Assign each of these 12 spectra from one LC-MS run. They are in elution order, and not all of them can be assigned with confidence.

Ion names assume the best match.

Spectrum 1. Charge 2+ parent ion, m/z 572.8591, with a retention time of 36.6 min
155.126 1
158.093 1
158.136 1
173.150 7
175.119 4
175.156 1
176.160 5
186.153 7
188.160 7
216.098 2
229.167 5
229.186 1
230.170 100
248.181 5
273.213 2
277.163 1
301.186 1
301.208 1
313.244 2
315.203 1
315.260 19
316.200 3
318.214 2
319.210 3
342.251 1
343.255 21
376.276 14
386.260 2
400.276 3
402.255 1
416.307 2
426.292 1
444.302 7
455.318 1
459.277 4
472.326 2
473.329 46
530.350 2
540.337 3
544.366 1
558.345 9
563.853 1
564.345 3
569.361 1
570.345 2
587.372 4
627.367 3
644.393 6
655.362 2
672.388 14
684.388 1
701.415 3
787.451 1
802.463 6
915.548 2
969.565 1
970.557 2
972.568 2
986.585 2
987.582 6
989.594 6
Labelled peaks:
* 230.170 = cleaved tag
* 473.329 = y2
* 343.255 = b1
* 315.260 = a1
* 376.276 = y1
* 672.388 = b5
* 558.345 = b3
* 444.302 = b2
* 802.463 = y6
* 644.393 = a5
* 587.372 = y4
* 564.345 = precursor-NH3(2+)
* 701.415 = y5
* 540.337 = b3-H2O
* 416.307 = a2
* 570.345 = y4-NH3
* 216.098 = int(TN)
* 530.350 = y3
* 655.362 = b5-NH3
* 569.361 = y4-H2O
* 455.318 = y2-H2O
* 563.853 = precursor-H2O(2+)
* 684.388 = y5-NH3
* 426.292 = b2-H2O
Match: [TMT6plex]-ITNGGPK[TMT6plex]
Match probability: 70%

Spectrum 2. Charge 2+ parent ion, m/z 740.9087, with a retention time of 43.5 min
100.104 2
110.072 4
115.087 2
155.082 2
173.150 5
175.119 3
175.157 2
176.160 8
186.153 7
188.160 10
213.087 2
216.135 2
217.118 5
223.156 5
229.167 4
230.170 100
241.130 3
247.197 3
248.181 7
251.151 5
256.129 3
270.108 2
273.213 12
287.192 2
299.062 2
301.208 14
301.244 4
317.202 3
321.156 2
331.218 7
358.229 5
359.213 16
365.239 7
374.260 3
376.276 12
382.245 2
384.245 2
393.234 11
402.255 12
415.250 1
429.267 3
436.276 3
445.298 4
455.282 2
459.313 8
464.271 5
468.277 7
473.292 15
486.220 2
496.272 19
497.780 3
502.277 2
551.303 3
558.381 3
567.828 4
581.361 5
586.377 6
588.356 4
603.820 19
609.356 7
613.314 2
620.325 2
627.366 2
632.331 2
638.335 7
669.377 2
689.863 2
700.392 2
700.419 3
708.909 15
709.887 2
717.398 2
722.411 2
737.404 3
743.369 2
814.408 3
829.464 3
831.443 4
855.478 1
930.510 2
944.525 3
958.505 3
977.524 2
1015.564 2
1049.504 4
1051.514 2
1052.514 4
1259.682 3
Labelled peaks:
* 230.170 = cleaved tag
* 473.292 = b3
* 708.909 = precursor-CH4SO(2+)
* 301.208 = b1
* 273.213 = a1
* 376.276 = y1
* 402.255 = b2
* 459.313 = y2-CH4SO
* 586.377 = b4
* 588.356 = y3-CH4SO
* 831.443 = y5-CH4SO
* 445.298 = a3
* 958.505 = b7
* 558.381 = a4
* 374.260 = a2
* 829.464 = b6
* 700.419 = b5
* 944.525 = y6-CH4SO
* 455.282 = b3-H2O
* 384.245 = b2-H2O
* 1015.564 = y7-CH4SO
* 930.510 = a7
* 717.398 = y4-CH4SO
Match: [TMT6plex]-ATAINEEM[Oxidation]K[TMT6plex]
Match probability: 95%
Modifications: a TMT 6/10/11-plex tag on the N-terminus, oxidation on M8 and a TMT 6/10/11-plex tag on K9 | Chemical formula: C57[13C]8H111N13[15N]2O21S | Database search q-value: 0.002

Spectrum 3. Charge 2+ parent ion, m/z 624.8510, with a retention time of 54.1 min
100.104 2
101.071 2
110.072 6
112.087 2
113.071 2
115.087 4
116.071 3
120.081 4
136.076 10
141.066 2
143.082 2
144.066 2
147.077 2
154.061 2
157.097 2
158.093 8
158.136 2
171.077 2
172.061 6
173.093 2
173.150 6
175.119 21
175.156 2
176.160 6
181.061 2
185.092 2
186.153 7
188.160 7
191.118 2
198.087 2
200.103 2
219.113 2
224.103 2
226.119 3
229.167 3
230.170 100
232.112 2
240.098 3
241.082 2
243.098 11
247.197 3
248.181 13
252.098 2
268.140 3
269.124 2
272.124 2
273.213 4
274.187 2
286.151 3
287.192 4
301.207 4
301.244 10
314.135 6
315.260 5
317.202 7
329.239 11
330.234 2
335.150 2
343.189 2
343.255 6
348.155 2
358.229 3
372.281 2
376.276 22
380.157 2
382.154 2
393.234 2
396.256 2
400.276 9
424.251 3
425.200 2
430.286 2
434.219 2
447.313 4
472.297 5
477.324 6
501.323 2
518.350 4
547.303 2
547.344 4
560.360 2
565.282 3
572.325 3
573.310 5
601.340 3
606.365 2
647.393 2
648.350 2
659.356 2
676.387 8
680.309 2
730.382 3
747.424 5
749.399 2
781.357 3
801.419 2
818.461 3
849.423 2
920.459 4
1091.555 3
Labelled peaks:
* 230.170 = cleaved tag
* 175.119 = y1
* 329.239 = b1
* 301.244 = a1
* 400.276 = b2
* 676.387 = b4
* 158.093 = y1-NH3
* 573.310 = y5
* 747.424 = b5
* 920.459 = y8
* 120.081 = imm F
* 547.344 = b3
* 286.151 = y2-NH3
* 818.461 = b6
* 112.087 = imm R-NH3
* 101.071 = imm Q
* 348.155 = int(AFE)
* 372.281 = a2
* 849.423 = y7
* 272.124 = int(EAA)
Match: [TMT6plex]-VAFEAAQQR
Match probability: 90%
Modifications: a TMT 6/10/11-plex tag on the N-terminus | Chemical formula: C52[13C]4H90N15[15N]O16 | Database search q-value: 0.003

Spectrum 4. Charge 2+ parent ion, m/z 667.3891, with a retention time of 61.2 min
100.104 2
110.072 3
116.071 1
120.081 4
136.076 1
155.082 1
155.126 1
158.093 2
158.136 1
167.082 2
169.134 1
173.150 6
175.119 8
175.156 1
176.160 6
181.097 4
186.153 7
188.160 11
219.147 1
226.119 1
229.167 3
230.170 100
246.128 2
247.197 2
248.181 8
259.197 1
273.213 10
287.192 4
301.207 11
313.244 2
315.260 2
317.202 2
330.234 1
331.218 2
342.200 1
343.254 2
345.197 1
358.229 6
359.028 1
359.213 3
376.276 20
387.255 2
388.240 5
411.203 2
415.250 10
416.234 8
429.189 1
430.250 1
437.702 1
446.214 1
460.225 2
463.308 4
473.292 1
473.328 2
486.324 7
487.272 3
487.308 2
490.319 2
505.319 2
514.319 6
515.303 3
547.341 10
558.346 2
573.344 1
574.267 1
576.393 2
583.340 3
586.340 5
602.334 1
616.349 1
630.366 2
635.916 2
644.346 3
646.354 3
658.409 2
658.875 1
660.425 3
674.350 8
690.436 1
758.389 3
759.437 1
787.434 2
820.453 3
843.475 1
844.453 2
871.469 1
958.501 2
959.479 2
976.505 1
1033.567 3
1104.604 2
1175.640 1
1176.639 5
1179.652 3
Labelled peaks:
* 230.170 = cleaved tag
* 376.276 = y1
* 301.207 = b1
* 547.341 = y3
* 415.250 = b3
* 273.213 = a1
* 674.350 = b5
* 486.324 = a4
* 358.229 = b2
* 514.319 = b4
* 646.354 = a5
* 820.453 = y5
* 1033.567 = y8
* 660.425 = y4
* 490.319 = y2
* 787.434 = b6
* 958.501 = b8
* 387.255 = a3
* 844.453 = b7
* 330.234 = a2
* 473.292 = y2-NH3
* 759.437 = a6
* 658.875 = precursor-NH3(2+)
Match: [TMT6plex]-AGGVC[Carbamidomethyl]IGNK[TMT6plex]
Match probability: 98%
Modifications: a TMT 6/10/11-plex tag on the N-terminus, carbamidomethylation on C5 and a TMT 6/10/11-plex tag on K9 | Chemical formula: C51[13C]8H102N14[15N]2O16S | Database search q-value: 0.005

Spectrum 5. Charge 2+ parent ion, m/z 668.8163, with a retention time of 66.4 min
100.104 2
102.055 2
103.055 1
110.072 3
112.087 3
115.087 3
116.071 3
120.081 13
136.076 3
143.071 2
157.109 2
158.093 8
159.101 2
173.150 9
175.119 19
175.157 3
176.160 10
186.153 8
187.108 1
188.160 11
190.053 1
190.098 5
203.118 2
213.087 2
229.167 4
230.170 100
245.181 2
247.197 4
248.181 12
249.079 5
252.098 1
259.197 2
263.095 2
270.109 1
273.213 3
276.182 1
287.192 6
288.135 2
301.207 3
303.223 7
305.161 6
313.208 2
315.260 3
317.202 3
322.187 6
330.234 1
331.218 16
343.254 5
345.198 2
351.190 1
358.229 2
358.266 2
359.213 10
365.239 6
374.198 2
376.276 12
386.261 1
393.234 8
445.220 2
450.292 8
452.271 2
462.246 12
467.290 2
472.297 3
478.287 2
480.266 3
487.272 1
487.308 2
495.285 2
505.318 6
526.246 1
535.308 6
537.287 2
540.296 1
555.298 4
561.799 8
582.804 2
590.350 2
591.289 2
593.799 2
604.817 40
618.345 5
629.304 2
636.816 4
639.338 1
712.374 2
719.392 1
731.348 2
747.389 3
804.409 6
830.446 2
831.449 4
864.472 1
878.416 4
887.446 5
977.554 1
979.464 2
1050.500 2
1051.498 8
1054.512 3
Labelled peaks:
* 230.170 = cleaved tag
* 175.119 = y1
* 331.218 = b1
* 120.081 = imm F
* 462.246 = y4-CH4SO
* 450.292 = a2
* 158.093 = y1-NH3
* 303.223 = a1
* 535.308 = b3
* 305.161 = y2-NH3
* 804.409 = b6-CH4SO
* 322.187 = y2
* 618.345 = b4-CH4SO
* 636.816 = precursor-CH4SO(2+)
* 112.087 = imm R-NH3
* 747.389 = b5-CH4SO
* 478.287 = b2
* 591.289 = y5-CH4SO
* 102.055 = imm E
* 157.109 = y1-H2O
* 526.246 = y4
Match: [TMT6plex]-TFGM[Oxidation]EGM[Oxidation]FR
Match probability: 75%

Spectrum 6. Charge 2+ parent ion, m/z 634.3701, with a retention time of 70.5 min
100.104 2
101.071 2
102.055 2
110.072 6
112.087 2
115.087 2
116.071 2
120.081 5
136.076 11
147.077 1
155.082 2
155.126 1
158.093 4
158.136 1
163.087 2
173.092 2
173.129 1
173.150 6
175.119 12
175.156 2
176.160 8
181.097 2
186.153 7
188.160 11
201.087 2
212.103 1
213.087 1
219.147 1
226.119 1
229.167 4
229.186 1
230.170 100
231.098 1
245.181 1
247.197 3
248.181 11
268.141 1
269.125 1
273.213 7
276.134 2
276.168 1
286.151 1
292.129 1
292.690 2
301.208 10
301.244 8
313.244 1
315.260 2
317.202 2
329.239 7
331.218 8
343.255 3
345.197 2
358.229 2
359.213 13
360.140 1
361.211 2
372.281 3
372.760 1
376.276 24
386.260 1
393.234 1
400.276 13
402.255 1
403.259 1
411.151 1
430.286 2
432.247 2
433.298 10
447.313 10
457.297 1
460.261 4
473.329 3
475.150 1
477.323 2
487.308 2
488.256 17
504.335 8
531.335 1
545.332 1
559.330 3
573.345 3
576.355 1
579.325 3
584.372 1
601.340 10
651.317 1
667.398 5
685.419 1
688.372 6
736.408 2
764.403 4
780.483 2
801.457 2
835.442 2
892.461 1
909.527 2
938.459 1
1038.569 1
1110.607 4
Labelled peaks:
* 230.170 = cleaved tag
* 376.276 = y1
* 488.256 = b2
* 359.213 = b1
* 136.076 = imm Y
* 601.340 = b3
* 433.298 = y2
* 331.218 = a1
* 504.335 = y3
* 667.398 = y4
* 460.261 = a2
* 764.403 = b4
* 573.345 = a3
* 736.408 = a4
* 780.483 = y5
* 835.442 = b5
* 102.055 = imm E
* 487.308 = y3-NH3
* 909.527 = y6
* 292.129 = int(YAG)
* 892.461 = b6
Match: [TMT6plex]-EELYAGK[TMT6plex]
Match probability: 80%

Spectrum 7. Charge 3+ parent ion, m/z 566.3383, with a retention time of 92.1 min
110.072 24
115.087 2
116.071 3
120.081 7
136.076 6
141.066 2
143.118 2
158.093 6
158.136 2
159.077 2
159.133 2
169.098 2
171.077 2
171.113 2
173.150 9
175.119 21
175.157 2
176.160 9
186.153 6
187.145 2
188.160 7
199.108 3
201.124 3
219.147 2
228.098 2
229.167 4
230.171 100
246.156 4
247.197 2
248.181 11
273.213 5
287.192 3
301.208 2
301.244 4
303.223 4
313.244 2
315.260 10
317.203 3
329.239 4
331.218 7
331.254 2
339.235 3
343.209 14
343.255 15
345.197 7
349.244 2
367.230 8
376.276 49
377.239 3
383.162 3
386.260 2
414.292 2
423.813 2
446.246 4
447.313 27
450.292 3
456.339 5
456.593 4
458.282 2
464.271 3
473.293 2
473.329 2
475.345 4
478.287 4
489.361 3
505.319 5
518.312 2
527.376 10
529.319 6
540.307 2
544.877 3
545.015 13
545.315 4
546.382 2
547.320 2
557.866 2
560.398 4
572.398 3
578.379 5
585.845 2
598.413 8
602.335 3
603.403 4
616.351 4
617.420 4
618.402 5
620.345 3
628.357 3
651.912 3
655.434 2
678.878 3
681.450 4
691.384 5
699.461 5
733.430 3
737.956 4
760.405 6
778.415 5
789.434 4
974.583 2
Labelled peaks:
* 230.171 = cleaved tag
* 376.276 = y1
* 110.072 = imm H
* 343.255 = b1
* 315.260 = a1
* 527.376 = b3
* 598.413 = b4
* 505.319 = y2
* 456.339 = b2
* 699.461 = b5
* 618.402 = y3
* 681.450 = b5-H2O
* 733.430 = y4
* 540.307 = b8(2+)
Match: [TMT6plex]-IIAATHQDLEK[TMT6plex]
Match probability: 98%
Modifications: a TMT 6/10/11-plex tag on the N-terminus and a TMT 6/10/11-plex tag on K11 | Chemical formula: C70[13C]8H131N17[15N]2O22 | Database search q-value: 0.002

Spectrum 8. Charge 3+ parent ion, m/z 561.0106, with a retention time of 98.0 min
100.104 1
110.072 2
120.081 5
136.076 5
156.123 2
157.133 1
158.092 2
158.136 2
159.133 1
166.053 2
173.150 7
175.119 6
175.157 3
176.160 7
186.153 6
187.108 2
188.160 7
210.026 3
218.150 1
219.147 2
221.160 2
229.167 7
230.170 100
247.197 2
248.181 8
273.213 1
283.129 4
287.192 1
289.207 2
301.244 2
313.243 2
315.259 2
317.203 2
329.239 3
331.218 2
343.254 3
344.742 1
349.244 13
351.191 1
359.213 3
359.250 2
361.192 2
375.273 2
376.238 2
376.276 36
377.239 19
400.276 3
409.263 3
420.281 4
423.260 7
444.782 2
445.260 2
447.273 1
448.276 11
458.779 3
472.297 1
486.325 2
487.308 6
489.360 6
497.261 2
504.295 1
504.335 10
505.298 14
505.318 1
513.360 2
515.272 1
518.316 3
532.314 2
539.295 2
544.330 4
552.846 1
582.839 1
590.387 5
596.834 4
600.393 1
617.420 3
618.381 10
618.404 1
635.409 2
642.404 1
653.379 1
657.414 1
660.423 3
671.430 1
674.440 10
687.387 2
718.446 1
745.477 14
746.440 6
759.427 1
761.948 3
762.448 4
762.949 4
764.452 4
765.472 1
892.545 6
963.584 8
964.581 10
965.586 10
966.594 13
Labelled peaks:
* 230.170 = cleaved tag
* 376.276 = y1
* 423.260 = b3(2+)
* 489.360 = y2
* 120.081 = imm F
* 596.834 = b6(2+)
* 458.779 = b4(2+)
* 359.213 = b1
* 532.314 = b5(2+)
* 331.218 = a1
* 359.250 = y1-NH3
* 600.393 = y3-H2O
* 618.404 = y3
* 653.379 = b7(2+)
* 765.472 = y4
Match: [TMT6plex]-EK[TMT6plex]EAFEIK[TMT6plex]
Match probability: 90%
Modifications: a TMT 6/10/11-plex tag on the N-terminus, a TMT 6/10/11-plex tag on K2 and a TMT 6/10/11-plex tag on K8 | Chemical formula: C69[13C]12H132N13[15N]3O21 | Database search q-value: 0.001

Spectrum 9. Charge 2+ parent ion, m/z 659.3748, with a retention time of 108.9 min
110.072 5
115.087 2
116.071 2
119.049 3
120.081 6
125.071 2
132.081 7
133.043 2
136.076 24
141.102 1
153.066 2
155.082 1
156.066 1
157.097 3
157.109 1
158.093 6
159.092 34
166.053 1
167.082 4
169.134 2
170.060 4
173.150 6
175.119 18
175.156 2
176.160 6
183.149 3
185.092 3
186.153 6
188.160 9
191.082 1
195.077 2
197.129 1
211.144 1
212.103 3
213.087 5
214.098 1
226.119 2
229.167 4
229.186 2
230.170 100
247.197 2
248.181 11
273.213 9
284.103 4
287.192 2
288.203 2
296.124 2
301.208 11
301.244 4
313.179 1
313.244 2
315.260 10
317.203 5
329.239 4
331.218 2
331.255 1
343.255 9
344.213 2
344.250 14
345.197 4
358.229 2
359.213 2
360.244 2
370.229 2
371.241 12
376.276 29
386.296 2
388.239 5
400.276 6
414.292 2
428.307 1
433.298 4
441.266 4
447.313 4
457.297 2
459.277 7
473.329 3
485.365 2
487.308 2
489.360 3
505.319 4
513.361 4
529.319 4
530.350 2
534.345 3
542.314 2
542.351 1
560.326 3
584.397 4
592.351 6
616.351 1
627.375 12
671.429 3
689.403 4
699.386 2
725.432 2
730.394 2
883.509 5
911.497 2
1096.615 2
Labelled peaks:
* 230.170 = cleaved tag
* 175.119 = y1
* 627.375 = precursor-CH4SO(2+)
* 371.241 = y3-CH4SO
* 315.260 = a1
* 343.255 = b1
* 400.276 = b2
* 158.093 = y1-NH3
* 883.509 = b7
* 584.397 = b4
* 513.361 = b3
* 671.429 = b5
* 911.497 = y9-CH4SO
* 485.365 = a3
* 288.203 = y2
* 157.109 = y1-H2O
Match: [TMT6plex]-IGLASPDM[Oxidation]IR
Match probability: 90%
Modifications: a TMT 6/10/11-plex tag on the N-terminus and oxidation on M8 | Chemical formula: C54[13C]4H101N14[15N]O17S | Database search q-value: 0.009

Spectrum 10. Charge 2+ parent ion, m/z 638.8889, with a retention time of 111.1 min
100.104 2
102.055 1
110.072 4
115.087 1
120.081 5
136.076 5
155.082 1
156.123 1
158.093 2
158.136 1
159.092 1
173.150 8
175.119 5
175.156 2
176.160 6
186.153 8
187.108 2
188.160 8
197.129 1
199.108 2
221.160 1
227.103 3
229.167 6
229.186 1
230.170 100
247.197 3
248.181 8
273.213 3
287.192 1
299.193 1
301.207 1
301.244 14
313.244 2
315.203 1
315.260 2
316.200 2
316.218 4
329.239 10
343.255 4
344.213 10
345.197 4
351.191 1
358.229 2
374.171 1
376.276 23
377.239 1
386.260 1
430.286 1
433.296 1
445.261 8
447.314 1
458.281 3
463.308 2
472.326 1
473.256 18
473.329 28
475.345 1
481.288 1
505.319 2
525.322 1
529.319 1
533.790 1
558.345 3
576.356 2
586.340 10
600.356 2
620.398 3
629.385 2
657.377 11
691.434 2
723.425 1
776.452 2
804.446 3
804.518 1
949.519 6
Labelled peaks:
* 230.170 = cleaved tag
* 473.329 = y2
* 376.276 = y1
* 473.256 = b2
* 657.377 = b4
* 344.213 = b1
* 586.340 = b3
* 445.261 = a2
* 120.081 = imm F
* 316.218 = a1
* 620.398 = y3
* 804.446 = b5
* 458.281 = y6-H2O(2+)
* 558.345 = a3
* 691.434 = y4
* 776.452 = a5
* 629.385 = a4
* 102.055 = imm E
* 804.518 = y5
Match: [TMT6plex]-NEIAFPK[TMT6plex]
Match probability: 75%
Runners-up: [TMT6plex]-AGDLAFPK[TMT6plex] (prob. 10%)

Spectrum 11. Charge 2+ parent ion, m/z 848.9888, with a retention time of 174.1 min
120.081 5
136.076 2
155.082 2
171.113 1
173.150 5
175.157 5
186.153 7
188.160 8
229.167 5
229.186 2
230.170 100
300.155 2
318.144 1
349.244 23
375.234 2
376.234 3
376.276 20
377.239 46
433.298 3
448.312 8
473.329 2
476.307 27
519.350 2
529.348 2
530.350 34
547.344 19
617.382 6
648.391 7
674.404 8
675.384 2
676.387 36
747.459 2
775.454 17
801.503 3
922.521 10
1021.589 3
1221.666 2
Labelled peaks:
* 230.170 = cleaved tag
* 676.387 = b4
* 476.307 = b2
* 376.276 = y1
* 547.344 = b3
* 448.312 = a2
* 648.391 = a4
* 120.081 = imm F
* 1021.589 = y6
* 1221.666 = y8
* 519.350 = a3
Match: [TMT6plex]-VFAEMMRLNK[TMT6plex]
Match probability: 50%

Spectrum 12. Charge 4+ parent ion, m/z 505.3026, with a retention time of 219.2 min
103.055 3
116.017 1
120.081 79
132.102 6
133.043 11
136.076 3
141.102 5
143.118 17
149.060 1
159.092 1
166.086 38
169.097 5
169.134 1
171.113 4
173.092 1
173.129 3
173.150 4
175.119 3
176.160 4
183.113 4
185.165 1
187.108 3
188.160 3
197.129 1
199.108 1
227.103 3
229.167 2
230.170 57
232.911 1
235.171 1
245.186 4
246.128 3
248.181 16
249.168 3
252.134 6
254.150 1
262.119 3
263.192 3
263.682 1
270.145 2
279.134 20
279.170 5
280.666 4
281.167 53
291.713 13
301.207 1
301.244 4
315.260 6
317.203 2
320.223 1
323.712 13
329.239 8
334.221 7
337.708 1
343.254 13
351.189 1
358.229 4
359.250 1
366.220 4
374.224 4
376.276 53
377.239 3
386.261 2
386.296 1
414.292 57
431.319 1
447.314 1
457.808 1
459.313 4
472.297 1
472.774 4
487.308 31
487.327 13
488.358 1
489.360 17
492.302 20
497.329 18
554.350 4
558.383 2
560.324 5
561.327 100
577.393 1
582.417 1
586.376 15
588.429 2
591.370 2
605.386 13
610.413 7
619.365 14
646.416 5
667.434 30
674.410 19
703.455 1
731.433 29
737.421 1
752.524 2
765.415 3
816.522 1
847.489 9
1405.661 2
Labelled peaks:
* 561.327 = b3
* 230.170 = cleaved tag
* 376.276 = y1
* 731.433 = b5
* 674.410 = b4
* 489.360 = y2
* 646.416 = a4
* 245.186 = y2(2+)
* 136.076 = imm Y
* 765.415 = b12(2+)
* 359.250 = y1-NH3
* 301.207 = b1
Match: [TMT6plex]-APYLGDVLRMSPLK[TMT6plex]
Match probability: 70%

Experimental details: The sample was digested using trypsin. Setup: Q Exactive HF, HCD.